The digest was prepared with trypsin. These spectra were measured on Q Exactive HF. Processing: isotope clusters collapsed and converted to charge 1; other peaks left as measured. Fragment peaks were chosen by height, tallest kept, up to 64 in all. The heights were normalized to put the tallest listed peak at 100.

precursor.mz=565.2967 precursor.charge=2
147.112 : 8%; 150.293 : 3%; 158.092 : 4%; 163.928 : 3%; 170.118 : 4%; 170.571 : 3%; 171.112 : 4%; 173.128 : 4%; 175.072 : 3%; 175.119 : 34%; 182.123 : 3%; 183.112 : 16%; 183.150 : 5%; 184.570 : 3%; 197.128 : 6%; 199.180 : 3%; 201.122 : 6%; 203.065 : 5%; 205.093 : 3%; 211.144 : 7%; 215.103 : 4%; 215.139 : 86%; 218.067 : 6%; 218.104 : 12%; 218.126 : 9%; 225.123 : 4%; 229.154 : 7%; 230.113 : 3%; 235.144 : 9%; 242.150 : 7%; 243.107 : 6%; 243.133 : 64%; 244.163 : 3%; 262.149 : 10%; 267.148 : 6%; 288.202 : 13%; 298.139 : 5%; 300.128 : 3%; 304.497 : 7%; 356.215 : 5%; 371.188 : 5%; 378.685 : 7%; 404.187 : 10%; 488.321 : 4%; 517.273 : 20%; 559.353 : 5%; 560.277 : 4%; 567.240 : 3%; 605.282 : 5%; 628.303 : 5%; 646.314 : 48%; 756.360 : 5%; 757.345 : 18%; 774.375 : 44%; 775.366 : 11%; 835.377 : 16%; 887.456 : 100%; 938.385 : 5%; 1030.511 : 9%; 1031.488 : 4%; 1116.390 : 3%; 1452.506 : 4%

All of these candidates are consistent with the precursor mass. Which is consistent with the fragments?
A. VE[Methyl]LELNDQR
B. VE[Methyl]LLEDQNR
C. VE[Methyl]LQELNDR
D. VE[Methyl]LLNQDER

Option C.

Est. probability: 90%
Peak labels:
158.092,y1-NH3
175.119,y1
215.139,a2
225.123,b2-H2O
242.150,internal LQ
243.133,b2
356.215,b3
378.685,y6-H2O²⁺
404.187,y3
517.273,y4
628.303,y5-H2O
646.314,y5
756.360,y6-H2O
757.345,y6-NH3
774.375,y6
887.456,y7
1030.511,y8